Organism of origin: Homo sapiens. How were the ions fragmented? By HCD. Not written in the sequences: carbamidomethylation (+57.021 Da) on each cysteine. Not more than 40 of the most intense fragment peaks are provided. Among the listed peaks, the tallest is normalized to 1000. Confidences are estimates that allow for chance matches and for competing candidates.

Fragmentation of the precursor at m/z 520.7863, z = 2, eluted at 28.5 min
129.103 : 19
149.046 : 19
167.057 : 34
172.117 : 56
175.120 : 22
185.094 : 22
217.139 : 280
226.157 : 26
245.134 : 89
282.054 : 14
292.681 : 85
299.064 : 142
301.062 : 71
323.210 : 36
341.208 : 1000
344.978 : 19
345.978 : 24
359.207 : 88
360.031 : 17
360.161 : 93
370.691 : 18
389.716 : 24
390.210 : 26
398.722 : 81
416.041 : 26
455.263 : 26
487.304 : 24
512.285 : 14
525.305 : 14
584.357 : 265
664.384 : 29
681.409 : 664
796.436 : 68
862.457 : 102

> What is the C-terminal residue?
R (arginine).

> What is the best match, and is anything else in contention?
MLDPPKPSR, 99%

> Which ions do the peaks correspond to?
y1 175.12
y3 359.21
y4 487.30
y5 584.36
y5++ 292.68
y6 681.41
y6++ 341.21
y7 796.44
y7++ 398.72
y8++ 455.26
b2 245.13
b3 360.16
b7++ 390.21
y6-NH3 664.38
y7-H2O++ 389.72
a2 217.14
int. PS 185.09
int. PK 226.16
int. PPK 323.21

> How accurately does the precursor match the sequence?
The computed m/z is 520.7815; the error is therefore +9.2 ppm.

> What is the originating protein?
E3 ubiquitin-protein ligase RNF25 (RNF25, Q96BH1), residues 336 to 344.

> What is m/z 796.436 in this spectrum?
The peak at m/z 796.436 is assigned to y7, which represents the last 7 residues (DPPKPSR), charge 1+.